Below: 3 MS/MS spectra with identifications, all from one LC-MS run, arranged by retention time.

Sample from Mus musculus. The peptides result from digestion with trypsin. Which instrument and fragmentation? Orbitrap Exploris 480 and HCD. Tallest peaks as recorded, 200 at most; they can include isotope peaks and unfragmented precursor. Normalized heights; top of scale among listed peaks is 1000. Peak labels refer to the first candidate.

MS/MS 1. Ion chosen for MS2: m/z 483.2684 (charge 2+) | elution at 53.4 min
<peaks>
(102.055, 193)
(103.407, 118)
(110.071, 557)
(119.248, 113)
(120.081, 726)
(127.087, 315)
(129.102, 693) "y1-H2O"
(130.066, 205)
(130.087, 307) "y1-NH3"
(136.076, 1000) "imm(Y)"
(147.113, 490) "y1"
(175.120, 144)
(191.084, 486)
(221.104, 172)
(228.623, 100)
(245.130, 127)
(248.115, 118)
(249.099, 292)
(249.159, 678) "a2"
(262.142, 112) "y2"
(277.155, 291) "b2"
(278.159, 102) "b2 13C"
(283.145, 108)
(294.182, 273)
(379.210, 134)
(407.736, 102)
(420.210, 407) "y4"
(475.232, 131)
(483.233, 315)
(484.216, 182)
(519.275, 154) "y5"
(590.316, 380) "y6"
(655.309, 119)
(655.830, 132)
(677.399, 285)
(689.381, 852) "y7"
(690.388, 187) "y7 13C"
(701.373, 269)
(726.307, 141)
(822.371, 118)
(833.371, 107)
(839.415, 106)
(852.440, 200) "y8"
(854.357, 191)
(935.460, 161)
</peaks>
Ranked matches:
  LYVAVTGDK (0.99)
Mods: none | Theoretical neutral mass: 964.5229 Da | Backbone bonds with an ion: 7 of 8 | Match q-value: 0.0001 | From protein: Arf-GAP with Rho-GAP domain, ANK repeat and PH domain-containing protein 1 (Arap1, Q4LDD4) | Precursor neutral mass: 964.522 Da

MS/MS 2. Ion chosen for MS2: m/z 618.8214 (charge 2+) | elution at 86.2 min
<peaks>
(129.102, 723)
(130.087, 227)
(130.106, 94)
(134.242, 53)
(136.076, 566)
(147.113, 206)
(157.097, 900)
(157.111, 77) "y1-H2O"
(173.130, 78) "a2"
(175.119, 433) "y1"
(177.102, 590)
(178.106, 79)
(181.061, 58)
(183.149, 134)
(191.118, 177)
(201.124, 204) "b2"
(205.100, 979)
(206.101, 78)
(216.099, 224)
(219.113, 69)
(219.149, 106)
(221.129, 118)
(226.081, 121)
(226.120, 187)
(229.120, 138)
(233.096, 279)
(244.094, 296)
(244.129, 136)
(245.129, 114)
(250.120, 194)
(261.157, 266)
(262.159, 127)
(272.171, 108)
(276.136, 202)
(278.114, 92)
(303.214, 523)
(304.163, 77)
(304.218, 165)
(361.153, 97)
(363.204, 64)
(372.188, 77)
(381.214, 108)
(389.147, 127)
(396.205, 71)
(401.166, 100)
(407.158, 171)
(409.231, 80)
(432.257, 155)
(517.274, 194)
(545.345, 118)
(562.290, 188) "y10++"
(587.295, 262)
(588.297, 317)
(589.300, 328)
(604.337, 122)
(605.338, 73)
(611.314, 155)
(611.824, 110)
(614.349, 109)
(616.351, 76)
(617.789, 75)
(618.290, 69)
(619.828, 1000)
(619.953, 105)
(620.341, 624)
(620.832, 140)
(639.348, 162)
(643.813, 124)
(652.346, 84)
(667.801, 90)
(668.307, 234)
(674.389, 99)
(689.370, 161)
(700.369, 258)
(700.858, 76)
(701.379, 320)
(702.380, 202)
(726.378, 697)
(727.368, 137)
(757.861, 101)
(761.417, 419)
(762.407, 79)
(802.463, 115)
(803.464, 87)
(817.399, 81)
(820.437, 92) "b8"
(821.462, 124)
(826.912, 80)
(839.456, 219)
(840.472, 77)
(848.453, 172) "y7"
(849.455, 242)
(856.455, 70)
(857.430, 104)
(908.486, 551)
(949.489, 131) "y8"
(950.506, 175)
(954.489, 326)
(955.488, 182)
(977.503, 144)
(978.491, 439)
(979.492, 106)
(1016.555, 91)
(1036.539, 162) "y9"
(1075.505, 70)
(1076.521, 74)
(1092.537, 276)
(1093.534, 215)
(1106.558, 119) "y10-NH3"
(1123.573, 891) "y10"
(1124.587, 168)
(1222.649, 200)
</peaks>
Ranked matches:
  LSSTATKMNQR (0.90)
Mods: none | Theoretical neutral mass: 1235.6292 Da | Backbone bonds with an ion: 6 of 10 | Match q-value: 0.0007 | From protein: RIKEN cDNA 4930480E11 gene (4930480E11Rik, Q0VG34) | Precursor neutral mass: 1235.628 Da

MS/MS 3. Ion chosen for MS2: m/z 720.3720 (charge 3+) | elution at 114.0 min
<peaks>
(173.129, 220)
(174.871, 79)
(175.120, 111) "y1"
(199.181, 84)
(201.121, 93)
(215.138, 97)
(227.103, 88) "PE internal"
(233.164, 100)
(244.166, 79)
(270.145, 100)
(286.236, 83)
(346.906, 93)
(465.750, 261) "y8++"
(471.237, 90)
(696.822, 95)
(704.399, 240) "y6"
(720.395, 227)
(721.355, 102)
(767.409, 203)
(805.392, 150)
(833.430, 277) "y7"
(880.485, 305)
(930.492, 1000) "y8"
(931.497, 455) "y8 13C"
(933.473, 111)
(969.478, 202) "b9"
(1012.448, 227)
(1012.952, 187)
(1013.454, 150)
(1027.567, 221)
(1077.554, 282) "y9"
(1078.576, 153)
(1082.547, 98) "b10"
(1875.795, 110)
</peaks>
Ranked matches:
  SDPRDPTSLLFPESELSIR (0.90)
Mods: none | Theoretical neutral mass: 2158.0906 Da | Backbone bonds with an ion: 6 of 18 | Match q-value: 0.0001 | From protein: Zinc transporter ZIP11 (Slc39a11, Q8BWY7) | Precursor neutral mass: 2158.094 Da